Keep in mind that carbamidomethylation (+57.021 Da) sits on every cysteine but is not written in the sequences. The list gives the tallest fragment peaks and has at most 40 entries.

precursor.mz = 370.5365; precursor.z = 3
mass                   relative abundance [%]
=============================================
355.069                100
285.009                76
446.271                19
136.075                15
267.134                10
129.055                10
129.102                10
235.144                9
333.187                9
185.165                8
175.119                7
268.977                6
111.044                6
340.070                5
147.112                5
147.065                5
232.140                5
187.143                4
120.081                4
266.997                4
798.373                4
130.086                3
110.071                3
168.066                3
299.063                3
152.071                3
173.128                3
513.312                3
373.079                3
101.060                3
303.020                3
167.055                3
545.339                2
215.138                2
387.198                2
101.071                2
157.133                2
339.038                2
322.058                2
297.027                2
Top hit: VIVDEIHER, 0.25
Observed mass: 1108.588 Da
Annotated peaks: 175.119 is y_1; 798.373 is y_6; 185.165 is a_2; 110.071 is imm. H

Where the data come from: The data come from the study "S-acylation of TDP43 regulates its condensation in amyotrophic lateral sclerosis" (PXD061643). Source species: Homo sapiens. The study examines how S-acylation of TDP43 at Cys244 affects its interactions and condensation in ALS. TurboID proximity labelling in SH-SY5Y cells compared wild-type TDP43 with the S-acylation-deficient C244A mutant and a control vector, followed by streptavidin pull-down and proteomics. The sample: strain: SH-SY5Y; material: cells; genotype: TurboID-TDP43 wild type; extract: streptavidin pull-down. Proteins were proteolysed with trypsin. MS/MS on Q Exactive, fragmentation by HCD.